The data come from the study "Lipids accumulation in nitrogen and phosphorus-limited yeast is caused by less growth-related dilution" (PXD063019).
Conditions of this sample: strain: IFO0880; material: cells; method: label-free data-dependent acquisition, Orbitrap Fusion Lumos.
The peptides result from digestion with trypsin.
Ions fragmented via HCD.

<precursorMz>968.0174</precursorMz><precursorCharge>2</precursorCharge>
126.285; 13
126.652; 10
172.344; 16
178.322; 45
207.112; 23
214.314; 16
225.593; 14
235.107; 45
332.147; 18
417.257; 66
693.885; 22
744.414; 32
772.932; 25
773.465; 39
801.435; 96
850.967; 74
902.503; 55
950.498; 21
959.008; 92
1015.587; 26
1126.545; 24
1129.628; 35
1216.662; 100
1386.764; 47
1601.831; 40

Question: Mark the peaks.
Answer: y4 417.257, y8 773.465, y9 +E 902.503, y10 +I 1015.587, y11 +N 1129.628, y12 +S 1216.662, y14 +GL 1386.764, y14++ 693.885, y15++ +T 744.414, y16++ +G 772.932, y17++ +G 801.435, y18++ +V 850.967, b2 +SF 235.107, a2 207.112, precursor-H2O++ 959.008

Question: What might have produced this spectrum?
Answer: SFVGGTGLSNIEGSLVGGRK
Assignment confidence: confident

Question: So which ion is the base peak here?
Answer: What appears at m/z 1216.662 is y12, namely the last 12 residues (SNIEGSLVGGRK), charge 1+.

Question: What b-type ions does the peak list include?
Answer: b2.